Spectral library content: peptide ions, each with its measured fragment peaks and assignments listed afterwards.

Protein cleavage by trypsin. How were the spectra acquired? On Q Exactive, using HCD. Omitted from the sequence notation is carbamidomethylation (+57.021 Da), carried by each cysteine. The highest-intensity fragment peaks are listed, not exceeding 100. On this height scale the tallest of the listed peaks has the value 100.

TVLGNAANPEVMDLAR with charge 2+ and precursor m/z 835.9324
• 110.072,"11"
• 120.081,"9"
• 129.102,"9"
• 136.064,"3"
• 136.076,"10"
• 147.113,"6"
• 156.077,"12"
• 158.092,"4" = y1-NH3
• 169.179,"3"
• 171.113,"9" = int. LG
• 173.128,"59" = a2
• 175.119,"17" = y1
• 183.112,"5" = b2-H2O
• 185.165,"5" = int. VL-CO
• 186.087,"7" = int. NA
• 201.123,"49" = b2
• 209.106,"4"
• 209.129,"4"
• 213.160,"4" = int. VL
• 215.139,"4"
• 218.149,"5"
• 227.101,"9" = int. PE
• 228.134,"4"
• 243.108,"10" = int. GNA
• 246.156,"6" = y2
• 248.085,"11"
• 254.149,"4"
• 269.124,"5"
• 276.080,"7"
• 285.154,"13" = int. LGN
• 297.118,"8"
• 307.683,"4"
• 311.170,"4"
• 314.144,"4" = int. GNAA
• 314.208,"6" = b3
• 325.186,"3"
• 330.086,"9"
• 356.193,"9" = int. LGNA
• 359.239,"23" = y3
• 382.206,"4"
• 391.105,"21"
• 438.792,"3"
• 443.169,"6"
• 457.229,"5" = y8-NH3(2+)
• 465.735,"5" = y8(2+)
• 468.245,"10" = b5-NH3
• 474.264,"8" = y4
• 479.224,"8"
• 524.247,"5"
• 538.297,"7" = b6-H2O
• 539.277,"8" = b6-NH3
• 592.308,"5"
• 605.308,"11" = y5
• 606.302,"4"
• 608.273,"4"
• 666.848,"14"
• 704.374,"14" = y6
• 706.357,"4"
• 722.855,"4"
• 772.381,"5"
• 780.391,"6"
• 782.362,"4"
• 833.414,"5" = y7
• 930.469,"100" = y8
• 1027.485,"7" = y9-NH3
• 1044.512,"36" = y9
• 1046.505,"6"
• 1115.550,"36" = y10
• 1181.548,"14"
• 1186.586,"24" = y11
• 1239.589,"4"
• 1300.623,"11" = y12
• 1332.681,"5"
• 1357.650,"25" = y13
• 1395.629,"4"
• 1461.753,"4"
• 1470.716,"12"
Match probability: 0.99

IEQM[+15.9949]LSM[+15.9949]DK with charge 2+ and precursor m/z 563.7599
• 110.071,"8"
• 116.071,"5"
• 120.081,"12"
• 129.066,"7"
• 129.102,"38" = y1-H2O
• 130.086,"13" = y1-NH3
• 136.076,"19"
• 147.113,"31" = y1
• 155.081,"31"
• 158.092,"8"
• 167.056,"17"
• 167.081,"8"
• 173.092,"46"
• 175.119,"52"
• 182.092,"6"
• 183.076,"7"
• 195.076,"14"
• 197.127,"6"
• 201.087,"52"
• 207.926,"6"
• 212.103,"7"
• 215.139,"100" = a2
• 222.087,"5"
• 226.117,"8"
• 226.155,"15"
• 229.129,"7"
• 234.143,"9"
• 235.108,"9"
• 240.099,"17"
• 243.133,"41" = b2
• 244.165,"66"
• 249.158,"8"
• 253.128,"10"
• 258.107,"11"
• 259.073,"23"
• 262.139,"23" = y2
• 272.124,"9"
• 276.099,"7"
• 283.175,"7"
• 286.150,"21"
• 288.117,"6"
• 292.128,"6"
• 301.186,"75"
• 320.122,"6"
• 345.175,"12" = y3-CH4SO
• 359.025,"7"
• 362.201,"6"
• 370.106,"7"
• 371.189,"10" = b3
• 372.154,"7"
• 376.195,"9"
• 387.130,"23"
• 397.168,"6"
• 401.691,"29"
• 402.185,"17"
• 409.174,"22" = y3
• 418.996,"5"
• 432.208,"25" = y4-CH4SO
• 433.690,"27" = y7-H2O(2+)
• 448.188,"5"
• 448.255,"77"
• 457.700,"9"
• 459.189,"6"
• 466.212,"9"
• 475.001,"6"
• 496.206,"75" = y4
• 499.293,"6"
• 500.284,"5"
• 502.017,"10"
• 503.012,"9"
• 513.750,"6"
• 517.040,"8"
• 518.229,"6" = b4
• 522.243,"7"
• 525.265,"17"
• 545.290,"23" = y5-CH4SO
• 546.250,"11"
• 554.240,"9"
• 591.276,"5" = y5-H2O
• 609.290,"50" = y5
• 628.326,"12"
• 684.258,"6"
• 692.328,"33" = y6-CH4SO
• 725.383,"19"
• 739.365,"21"
• 754.441,"5"
• 756.328,"20" = y6
• 802.372,"12"
• 803.361,"35"
• 820.388,"26" = y7-CH4SO
• 854.427,"10"
• 866.365,"6" = y7-H2O
• 867.358,"17" = y7-NH3
• 884.389,"14" = y7
• 885.412,"11"
• 925.459,"19"
• 926.450,"8"
• 931.420,"7"
• 949.425,"25" = y8-CH4SO
• 1013.418,"11" = y8
Match probability: 0.99

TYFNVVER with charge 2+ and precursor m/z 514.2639
• 110.071,"10"
• 115.086,"2"
• 116.071,"3"
• 120.081,"21" = imm. F
• 129.066,"2"
• 129.102,"47"
• 130.064,"3"
• 130.086,"4"
• 136.076,"26" = imm. Y
• 141.102,"2"
• 147.077,"2"
• 147.113,"7"
• 157.097,"20"
• 158.092,"5" = y1-NH3
• 159.076,"2"
• 169.096,"2"
• 171.112,"5"
• 171.149,"2"
• 173.127,"2"
• 174.089,"2"
• 175.119,"37" = y1
• 183.112,"3"
• 183.150,"2"
• 185.165,"32"
• 186.087,"4"
• 186.123,"3"
• 192.102,"6"
• 193.097,"6"
• 197.128,"3"
• 200.140,"3"
• 201.123,"8"
• 208.247,"4"
• 211.143,"5"
• 213.159,"29"
• 214.118,"4"
• 215.138,"2"
• 218.150,"8"
• 226.118,"2"
• 228.134,"3"
• 229.118,"4"
• 237.123,"100" = a2
• 240.134,"2"
• 242.149,"3"
• 243.134,"2"
• 246.181,"2"
• 253.092,"2"
• 256.164,"3"
• 257.161,"2"
• 262.117,"13"
• 265.117,"13" = b2
• 269.122,"2"
• 270.149,"2"
• 270.180,"4"
• 283.142,"4"
• 285.155,"9"
• 287.135,"2" = y2-NH3
• 304.160,"4" = y2
• 313.186,"3" = int. NVV
• 314.176,"2"
• 317.217,"4"
• 319.139,"5"
• 328.185,"2" = int. VVE
• 339.202,"2"
• 341.215,"2"
• 344.161,"2"
• 348.722,"2"
• 361.186,"12" = int. FNV
• 381.214,"2"
• 381.800,"2"
• 384.223,"2"
• 386.204,"3" = y3-NH3
• 388.256,"9"
• 396.816,"2"
• 403.228,"12" = y3
• 410.238,"2"
• 421.805,"3"
• 438.229,"2"
• 455.259,"5"
• 480.280,"2"
• 487.322,"7"
• 490.224,"15"
• 502.297,"9" = y4
• 554.326,"5"
• 586.390,"8"
• 587.386,"2"
• 599.312,"5" = y5-NH3
• 605.157,"2"
• 605.252,"15"
• 616.340,"25" = y5
• 697.417,"2"
• 714.448,"3"
• 718.336,"25"
• 746.379,"2" = y6-NH3
• 763.409,"63" = y6
• 771.469,"18"
• 817.403,"32"
• 870.538,"6"
• 926.471,"4" = y7
• 930.486,"5"
• 943.458,"5"
Match probability: 0.99

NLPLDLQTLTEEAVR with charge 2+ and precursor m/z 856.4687
• 110.071,"2"
• 120.081,"2"
• 136.076,"2"
• 138.090,"2"
• 141.102,"3"
• 155.118,"7"
• 175.119,"20" = y1
• 183.112,"16"
• 183.149,"52" = int. LP-CO
• 200.139,"89" = a2
• 201.122,"3" = int. LD-CO
• 207.995,"1"
• 208.025,"2"
• 210.185,"2"
• 211.144,"30" = int. LP
• 212.102,"2" = int. QT-H2O
• 213.087,"4"
• 228.134,"19" = b2
• 229.116,"5" = int. LD
• 230.114,"2" = int. QT
• 238.141,"2"
• 242.150,"4" = int. LQ
• 254.185,"2"
• 257.160,"1" = y2-NH3
• 266.150,"2"
• 274.187,"4" = y2
• 280.165,"1"
• 296.196,"2"
• 307.176,"2" = b3-H2O
• 308.159,"2" = b3-NH3
• 325.186,"21" = b3
• 326.170,"100" = int. PLD
• 342.202,"3" = int. LDL
• 343.197,"2" = int. LQT
• 345.224,"14" = y3
• 357.175,"2" = int. DLQ
• 411.206,"1"
• 411.260,"15"
• 437.202,"3"
• 438.269,"2" = b4
• 439.254,"23" = int. LPLD
• 440.267,"4"
• 449.240,"4"
• 456.283,"8" = int. LQTL
• 470.262,"1" = int. LDLQ
• 474.265,"14" = y4
• 522.291,"3"
• 534.330,"1"
• 535.287,"2" = b5-H2O
• 536.271,"3" = b5-NH3
• 539.316,"2"
• 549.301,"3"
• 550.289,"1"
• 553.295,"4" = b5
• 567.312,"18" = int. PLDLQ
• 585.298,"1" = y5-H2O
• 603.308,"14" = y5
• 638.382,"2" = a6
• 649.357,"1" = b6-NH3
• 650.347,"8"
• 666.377,"3" = b6
• 668.364,"6" = int. PLDLQT
• 686.347,"2" = y6-H2O
• 704.355,"43" = y6
• 724.894,"1"
• 725.373,"2"
• 733.896,"13" = y13-H2O(2+)
• 734.395,"14" = y13-H2O(2+) isotope
• 742.899,"37" = y13(2+)
• 744.395,"2"
• 763.429,"3"
• 764.384,"2"
• 781.440,"2"
• 794.440,"1" = b7
• 799.435,"2" = y14(2+)
• 817.439,"32" = y7
• 874.453,"2"
• 899.375,"2"
• 900.484,"4" = y8-H2O
• 901.461,"2" = y8-NH3
• 918.487,"74" = y8
• 1011.504,"2"
• 1028.537,"8" = y9-H2O
• 1029.521,"14" = y9-NH3
• 1030.540,"5"
• 1046.544,"57" = y9
• 1115.554,"2"
• 1124.602,"1"
• 1141.607,"3" = y10-H2O
• 1159.630,"34" = y10
• 1256.644,"4" = y11-H2O
• 1257.631,"7" = y11-NH3
• 1274.656,"56" = y11
• 1369.717,"2" = y12-H2O
• 1370.702,"2" = y12-NH3
• 1387.735,"15" = y12
• 1389.726,"3"
• 1397.717,"2"
• 1466.762,"2"
• 1484.792,"51" = y13
Match probability: 0.99

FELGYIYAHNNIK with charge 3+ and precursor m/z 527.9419
• 110.071,"5" = imm. H
• 120.081,"100" = imm. F
• 127.086,"3"
• 129.102,"11" = y1-H2O
• 130.087,"6" = y1-NH3
• 136.075,"53" = imm. Y
• 143.117,"1" = int. LG-CO
• 147.113,"11" = y1
• 155.081,"2"
• 159.090,"1"
• 165.068,"2"
• 169.133,"2"
• 171.112,"3" = int. LG
• 173.128,"45"
• 175.119,"2"
• 176.094,"1"
• 177.102,"2"
• 183.150,"2"
• 185.164,"2"
• 186.091,"8"
• 187.109,"1"
• 193.097,"9" = int. GY-CO
• 197.128,"3"
• 199.107,"2"
• 201.123,"42"
• 204.104,"2"
• 208.487,"2"
• 215.137,"5" = int. EL-CO
• 218.149,"2"
• 221.092,"5" = int. GY
• 225.123,"3" = int. EL-H2O
• 227.102,"6"
• 229.093,"2" = int. NN
• 231.113,"2"
• 243.133,"2" = int. EL
• 249.123,"39" = a2
• 249.158,"9" = int. YI-CO
• 252.107,"3" = int. HN
• 254.148,"1"
• 255.170,"1"
• 260.196,"2" = y2
• 261.155,"1"
• 270.108,"2"
• 276.099,"2"
• 277.117,"18" = b2
• 277.153,"4" = int. YI
• 289.154,"2"
• 300.156,"2" = int. ELG
• 300.191,"2"
• 313.174,"2" = y5(2+)
• 331.232,"2"
• 334.175,"15" = int. LGY
• 340.185,"4"
• 366.151,"1" = int. HNN
• 372.163,"2" = int. YAH
• 374.239,"2" = y3
• 379.225,"22"
• 409.206,"4"
• 417.214,"3"
• 418.264,"5"
• 426.699,"2"
• 427.213,"3"
• 430.224,"4" = y7(2+)
• 437.186,"3" = int. AHNN
• 445.207,"2"
• 471.256,"2" = y4-NH3
• 479.236,"3" = int. HNNI
• 486.209,"2" = int. YAHN
• 486.764,"3" = y8(2+)
• 488.286,"7" = y4
• 512.303,"2"
• 522.288,"3"
• 531.353,"5"
• 540.297,"2"
• 550.271,"4"
• 568.290,"2"
• 593.330,"1"
• 596.807,"3" = y10(2+)
• 600.253,"4"
• 608.309,"3" = y5-NH3
• 611.348,"2"
• 625.340,"10" = y5
• 653.352,"2" = y11(2+)
• 660.389,"6"
• 679.352,"2" = y6-NH3
• 685.340,"2"
• 696.385,"11"
• 697.375,"4"
• 705.337,"1"
• 710.406,"1"
• 713.339,"5"
• 757.444,"36"
• 826.416,"2"
• 842.413,"4" = y7-NH3
• 856.516,"11"
• 859.440,"20" = y7
• 933.420,"2"
• 972.526,"7" = y8
• 1046.490,"2"
• 1192.600,"3" = y10
Match probability: 0.99

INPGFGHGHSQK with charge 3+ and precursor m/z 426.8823
• 110.071,"71" = imm. H
• 112.087,"17"
• 115.087,"16"
• 116.071,"9"
• 120.081,"19" = imm. F
• 127.087,"8"
• 129.066,"10"
• 129.102,"70" = y1-H2O
• 130.050,"15"
• 130.086,"25" = y1-NH3
• 136.076,"7"
• 141.102,"12"
• 143.082,"7"
• 147.112,"31" = y1
• 155.081,"26"
• 157.061,"17"
• 158.093,"16"
• 165.069,"20"
• 174.087,"19"
• 175.119,"100"
• 183.112,"33"
• 184.072,"10"
• 200.140,"12" = a2
• 202.082,"26"
• 203.120,"8"
• 211.108,"15" = b2-NH3
• 212.103,"10"
• 228.135,"15" = b2
• 230.112,"9"
• 235.082,"7"
• 235.120,"9"
• 244.166,"30"
• 246.921,"7"
• 251.150,"7"
• 252.109,"19"
• 258.145,"7" = y2-NH3
• 262.150,"24"
• 267.110,"8"
• 269.676,"40"
• 288.202,"42"
• 300.665,"8"
• 309.670,"26"
• 312.178,"18"
• 317.135,"12"
• 318.185,"13"
• 318.792,"11"
• 326.697,"11"
• 336.803,"14"
• 343.688,"7"
• 351.508,"9"
• 352.203,"7"
• 352.698,"9"
• 355.713,"8"
• 355.820,"7"
• 357.686,"7"
• 360.200,"8"
• 361.210,"7"
• 361.702,"20"
• 366.201,"39"
• 366.698,"15"
• 370.214,"24"
• 375.206,"12"
• 376.689,"7"
• 382.695,"8"
• 391.191,"7"
• 392.197,"10"
• 392.693,"12"
• 399.143,"7"
• 401.207,"11"
• 401.287,"68"
• 401.698,"13"
• 409.717,"7"
• 410.209,"27"
• 418.722,"26"
• 453.187,"11"
• 462.211,"7"
• 465.245,"7"
• 477.733,"18" = y9(2+)
• 504.278,"11"
• 505.281,"12"
• 512.284,"9"
• 526.260,"19" = y10(2+)
• 526.755,"10"
• 538.346,"50"
• 556.283,"15" = y5
• 570.288,"7"
• 575.312,"11"
• 576.317,"29"
• 611.349,"12"
• 635.358,"10"
• 652.389,"36"
• 687.350,"15"
• 690.309,"8"
• 710.416,"8"
• 714.355,"9"
• 739.421,"15"
• 749.400,"12"
• 750.375,"16" = y7
• 897.435,"7" = y8
• 954.456,"11" = y9
Match probability: 0.99